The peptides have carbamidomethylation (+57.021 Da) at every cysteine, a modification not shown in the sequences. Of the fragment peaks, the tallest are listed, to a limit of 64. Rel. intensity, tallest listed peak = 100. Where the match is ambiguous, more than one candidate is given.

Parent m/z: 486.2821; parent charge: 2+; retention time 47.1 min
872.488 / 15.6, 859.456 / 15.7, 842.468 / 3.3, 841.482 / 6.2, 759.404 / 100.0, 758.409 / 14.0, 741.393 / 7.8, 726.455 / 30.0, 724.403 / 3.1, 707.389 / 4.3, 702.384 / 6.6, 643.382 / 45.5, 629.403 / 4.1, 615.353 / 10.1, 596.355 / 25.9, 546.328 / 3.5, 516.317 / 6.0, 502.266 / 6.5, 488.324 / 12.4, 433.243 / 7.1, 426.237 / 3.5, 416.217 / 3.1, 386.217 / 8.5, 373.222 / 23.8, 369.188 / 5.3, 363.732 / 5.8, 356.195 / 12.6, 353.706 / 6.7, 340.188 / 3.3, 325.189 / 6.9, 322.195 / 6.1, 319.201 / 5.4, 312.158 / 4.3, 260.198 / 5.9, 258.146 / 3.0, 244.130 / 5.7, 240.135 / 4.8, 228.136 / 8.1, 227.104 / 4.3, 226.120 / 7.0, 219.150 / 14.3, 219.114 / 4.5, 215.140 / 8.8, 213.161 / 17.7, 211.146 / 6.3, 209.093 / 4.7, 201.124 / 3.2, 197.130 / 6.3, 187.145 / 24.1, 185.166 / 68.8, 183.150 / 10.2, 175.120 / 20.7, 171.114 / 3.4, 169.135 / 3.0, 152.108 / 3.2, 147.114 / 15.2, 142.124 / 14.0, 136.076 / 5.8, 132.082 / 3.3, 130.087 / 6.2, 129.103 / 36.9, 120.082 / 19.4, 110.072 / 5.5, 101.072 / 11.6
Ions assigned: 175.120 -> y1 +R | 373.222 -> y3 +PT | 502.266 -> y4 +E | 615.353 -> y5 +L | 702.384 -> y6 +S | 759.404 -> y7 +G | 872.488 -> y8 +L | 213.161 -> b2 +VL | 356.195 -> y3-17 | 741.393 -> y7-18 | 185.166 -> a2 | 240.135 -> internal-LGS-18 | 258.146 -> internal-LGS | 340.188 -> internal-LEP
Leading candidate: VLGSLEPTR
ID confidence: 99%
Modified residues: none | Theoretical neutral mass: 970.5447 Da | Precursor error: +5.0 ppm | Intensity explained: 39% | From protein: Type 2C protein phosphatase (PTC5, Q5A388) | Precursor neutral mass: 970.550 Da | Order not shown by the fragments: P7-T8
Further peaks fit a co-eluting peptide: ITDPLNTAK [z=2] - 147.114 -> y1 | 215.140 -> b2 | 319.201 -> y3 | 433.243 -> y4 | 546.328 -> y5 | 643.382 -> y6 | 758.409 -> y7 | 859.456 -> y8

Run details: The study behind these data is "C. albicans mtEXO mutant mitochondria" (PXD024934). Taxon: Candida albicans. Sample conditions: material: isolated mitochondria; extract: FASP trypsin digest. Enzyme: trypsin. Fragmentation by HCD; spectra measured on LTQ Orbitrap Elite.